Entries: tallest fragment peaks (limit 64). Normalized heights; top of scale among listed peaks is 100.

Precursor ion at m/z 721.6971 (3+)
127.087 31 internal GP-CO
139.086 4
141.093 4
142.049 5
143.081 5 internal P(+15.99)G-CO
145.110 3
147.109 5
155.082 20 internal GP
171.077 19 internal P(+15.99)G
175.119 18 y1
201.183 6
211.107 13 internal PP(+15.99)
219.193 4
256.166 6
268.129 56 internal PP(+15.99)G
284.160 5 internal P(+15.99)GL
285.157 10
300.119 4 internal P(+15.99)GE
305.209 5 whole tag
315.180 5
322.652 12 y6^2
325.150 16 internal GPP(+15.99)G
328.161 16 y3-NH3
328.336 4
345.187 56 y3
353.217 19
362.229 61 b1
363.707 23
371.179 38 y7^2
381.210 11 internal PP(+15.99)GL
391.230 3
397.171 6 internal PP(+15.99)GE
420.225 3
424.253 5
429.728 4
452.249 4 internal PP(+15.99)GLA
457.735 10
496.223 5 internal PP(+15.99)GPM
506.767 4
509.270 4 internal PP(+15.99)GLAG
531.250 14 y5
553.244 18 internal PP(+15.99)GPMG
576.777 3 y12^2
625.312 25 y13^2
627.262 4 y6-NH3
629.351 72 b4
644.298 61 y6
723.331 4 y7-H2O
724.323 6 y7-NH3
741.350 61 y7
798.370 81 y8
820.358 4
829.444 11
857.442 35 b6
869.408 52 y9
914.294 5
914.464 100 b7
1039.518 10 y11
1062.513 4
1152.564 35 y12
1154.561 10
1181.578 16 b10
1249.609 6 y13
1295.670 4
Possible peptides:
#1 (+304.21)-GPP(+15.99)GPMGPP(+15.99)GLAGPP(+15.99)GEP(+15.99)GR, 70%
Observed mass: 2162.069 Da

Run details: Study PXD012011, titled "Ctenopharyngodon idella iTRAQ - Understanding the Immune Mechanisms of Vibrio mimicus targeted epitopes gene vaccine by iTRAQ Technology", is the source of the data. Sample origin: Ctenopharyngodon idella. Protein extraction, trypsin digestion, iTRAQ 8-plex labelling (119, 121), strong cation exchange fractionation into 12 fractions, C18 desalting, nano-LC-MS/MS. Peptides were generated by digestion with trypsin. Mass spectrometer: Q Exactive.